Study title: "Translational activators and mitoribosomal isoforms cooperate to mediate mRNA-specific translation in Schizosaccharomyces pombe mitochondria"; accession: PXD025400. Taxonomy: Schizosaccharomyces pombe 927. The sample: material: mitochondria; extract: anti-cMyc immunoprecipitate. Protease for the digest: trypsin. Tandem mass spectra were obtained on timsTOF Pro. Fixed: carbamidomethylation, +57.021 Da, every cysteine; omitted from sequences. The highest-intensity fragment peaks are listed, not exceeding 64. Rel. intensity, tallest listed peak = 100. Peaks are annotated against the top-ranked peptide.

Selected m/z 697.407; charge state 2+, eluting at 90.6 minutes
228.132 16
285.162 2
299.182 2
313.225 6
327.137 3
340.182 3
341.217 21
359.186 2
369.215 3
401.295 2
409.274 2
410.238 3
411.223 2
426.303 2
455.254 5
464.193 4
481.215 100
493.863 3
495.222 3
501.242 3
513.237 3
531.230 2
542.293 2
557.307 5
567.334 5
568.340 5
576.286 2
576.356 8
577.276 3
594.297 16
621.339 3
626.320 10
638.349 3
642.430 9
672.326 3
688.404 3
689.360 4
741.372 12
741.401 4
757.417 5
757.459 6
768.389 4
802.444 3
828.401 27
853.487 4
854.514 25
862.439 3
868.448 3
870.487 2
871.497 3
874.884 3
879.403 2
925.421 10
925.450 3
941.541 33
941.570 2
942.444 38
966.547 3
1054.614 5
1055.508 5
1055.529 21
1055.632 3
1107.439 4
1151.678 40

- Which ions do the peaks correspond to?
  y10 at 1151.678 | y8 at 941.541 | y7 at 854.514 | y5 at 642.430 | y6 at 757.459 | y9 at 1054.614 | y10-H2O 2+ at 567.334 | b8-H2O at 862.439 | b3 at 340.182 | parent-H2O 2+ at 688.404 | y3 at 401.295

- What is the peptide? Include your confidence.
  * ELPLSPDQLLLR	0.99

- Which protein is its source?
  Phospholipid-transporting ATPase C887.12 (SPBC887.12, O94296), residues 351 to 362.

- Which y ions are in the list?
  y3, y5, y6, y7, y8, y9 and y10.

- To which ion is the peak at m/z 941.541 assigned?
  m/z 941.541 is assigned as y8, that is, the last 8 residues (SPDQLLLR), charge 1+.

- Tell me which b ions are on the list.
  b3.